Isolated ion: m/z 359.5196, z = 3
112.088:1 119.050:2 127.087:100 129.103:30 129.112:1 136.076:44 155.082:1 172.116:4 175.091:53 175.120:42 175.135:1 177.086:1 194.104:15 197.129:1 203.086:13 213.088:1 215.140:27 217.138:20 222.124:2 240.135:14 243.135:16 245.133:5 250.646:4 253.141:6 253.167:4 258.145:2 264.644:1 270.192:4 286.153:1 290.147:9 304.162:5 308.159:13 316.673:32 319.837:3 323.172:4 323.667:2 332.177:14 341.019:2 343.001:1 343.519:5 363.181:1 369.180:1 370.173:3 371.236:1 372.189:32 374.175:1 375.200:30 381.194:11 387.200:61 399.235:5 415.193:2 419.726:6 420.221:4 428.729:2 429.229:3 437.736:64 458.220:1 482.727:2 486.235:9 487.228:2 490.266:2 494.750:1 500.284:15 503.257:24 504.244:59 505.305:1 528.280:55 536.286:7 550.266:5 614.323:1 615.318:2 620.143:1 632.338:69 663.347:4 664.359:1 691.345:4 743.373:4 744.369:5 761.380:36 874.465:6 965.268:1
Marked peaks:
175.120 y1 +R
304.162 y2 +E
375.200 y3 +A
504.244 y4 +E
632.338 y5 +K
316.673 y5^2
761.380 y6 +E
381.194 y6^2
874.465 y7 +L
437.736 y7^2
503.257 y8^2 +M
203.086 b2 +AM
387.200 b7^2
286.153 y2-H2O
486.235 y4-H2O
614.323 y5-H2O
615.318 y5-NH3
308.159 y5-NH3^2
743.373 y6-H2O
372.189 y6-H2O^2
428.729 y7-H2O^2
175.091 a2
215.140 internal LE-CO
217.138 internal ML-CO
240.135 internal EK-H2O
243.135 internal LE
245.133 internal ML
258.145 internal EK
374.175 internal MLE
112.088 R-NH3 immonium
Peptide call: AMLEKEAER [near certain]
PTMs: none
Molecular formula: C44H77N13O16S
Monoisotopic mass: 1075.5332 Da
From protein: ATP-binding cassette sub-family F member 2 (ABCF2, Q9UG63)
Position in protein: 170-178
Species: Homo sapiens
Precursor neutral mass: 1075.537 Da
Order not fixed by the main ion series: none

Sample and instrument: The origin of the sample is Homo sapiens. The peptides result from digestion with trypsin. Fragmentation technique: HCD.